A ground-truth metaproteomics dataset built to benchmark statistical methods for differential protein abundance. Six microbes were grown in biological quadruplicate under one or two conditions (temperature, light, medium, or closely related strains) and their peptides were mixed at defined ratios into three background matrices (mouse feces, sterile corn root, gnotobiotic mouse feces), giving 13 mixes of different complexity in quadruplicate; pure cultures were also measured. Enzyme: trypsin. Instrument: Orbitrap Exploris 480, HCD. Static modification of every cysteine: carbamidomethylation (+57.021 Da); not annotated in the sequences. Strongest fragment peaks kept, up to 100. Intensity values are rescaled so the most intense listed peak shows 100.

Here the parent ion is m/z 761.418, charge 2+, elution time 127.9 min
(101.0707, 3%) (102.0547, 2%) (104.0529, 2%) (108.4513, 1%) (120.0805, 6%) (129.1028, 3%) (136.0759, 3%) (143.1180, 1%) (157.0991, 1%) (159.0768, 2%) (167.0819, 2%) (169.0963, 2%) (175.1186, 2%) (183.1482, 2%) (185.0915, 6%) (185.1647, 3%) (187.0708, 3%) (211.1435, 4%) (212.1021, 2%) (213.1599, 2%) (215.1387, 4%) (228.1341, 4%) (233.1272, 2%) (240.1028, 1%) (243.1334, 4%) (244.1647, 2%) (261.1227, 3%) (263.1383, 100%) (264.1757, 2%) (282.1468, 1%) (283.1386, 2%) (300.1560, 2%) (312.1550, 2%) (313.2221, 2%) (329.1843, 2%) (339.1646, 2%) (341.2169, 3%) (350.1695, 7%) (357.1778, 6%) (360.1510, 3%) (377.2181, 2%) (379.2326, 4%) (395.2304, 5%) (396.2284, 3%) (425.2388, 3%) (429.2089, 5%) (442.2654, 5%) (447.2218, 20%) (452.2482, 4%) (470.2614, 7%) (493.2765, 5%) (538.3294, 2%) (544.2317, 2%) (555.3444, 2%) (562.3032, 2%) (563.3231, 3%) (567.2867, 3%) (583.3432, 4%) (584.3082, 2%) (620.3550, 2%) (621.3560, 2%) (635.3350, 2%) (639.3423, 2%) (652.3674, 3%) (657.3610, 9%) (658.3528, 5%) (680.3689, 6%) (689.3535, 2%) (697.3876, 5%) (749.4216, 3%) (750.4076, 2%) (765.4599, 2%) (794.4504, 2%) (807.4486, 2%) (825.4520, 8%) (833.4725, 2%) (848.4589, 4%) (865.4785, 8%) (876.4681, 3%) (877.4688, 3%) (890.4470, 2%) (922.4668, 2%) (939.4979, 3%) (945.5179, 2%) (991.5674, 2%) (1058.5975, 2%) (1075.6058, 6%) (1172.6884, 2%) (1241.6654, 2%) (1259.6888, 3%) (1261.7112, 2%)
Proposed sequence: LEGGLINPAPLPSPF (0.99)
Modified residues: none; Formula: C72H112N16O20; Monoisotopic mass: 1520.8239 Da; Cleavages seen: 11 of 14; Observed mass: 1520.821 Da; Order not shown by the fragments: L1-E2, P10-L11, P14-F15
Fragment ions: 102.05 -> imm(E) | 120.08 -> imm(F) | 157.10 -> PS-CO internal | 159.08 -> EG-CO internal | 167.08 -> PS-H2O internal | 169.10 -> PA internal | 183.15 -> PL-CO internal | 185.09 -> PS internal | 187.07 -> EG internal | 211.14 -> PL internal | 212.10 -> NP internal | 215.14 -> a2 | 228.13 -> IN internal | 243.13 -> b2 | 263.14 -> y2 | 282.15 -> b3-H2O | 283.14 -> NPA internal | 300.16 -> b3 | 329.18 -> a4 | 339.16 -> b4-H2O | 341.22 -> LIN internal | 350.17 -> y3 | 357.18 -> b4 | 379.23 -> PAPL internal | 395.23 -> PLPS internal | 429.21 -> y4-H2O | 442.27 -> a5 | 447.22 -> y4 | 452.25 -> b5-H2O | 470.26 -> b5 | 563.32 -> PAPLPS internal | 583.34 -> b6 | 639.34 -> y6-H2O | 657.36 -> y6 | 680.37 -> b7-NH3 | 697.39 -> b7 | 794.45 -> b8 | 807.45 -> y8-H2O | 825.45 -> y8 | 848.46 -> b9-NH3 | 865.48 -> b9 | 922.47 -> y9-NH3 | 939.50 -> y9 | 945.52 -> b10-NH3 | 1058.60 -> b11-NH3 | 1075.61 -> b11 | 1172.69 -> b12 | 1241.67 -> b13-H2O | 1259.69 -> b13 | 1261.71 -> y13-H2O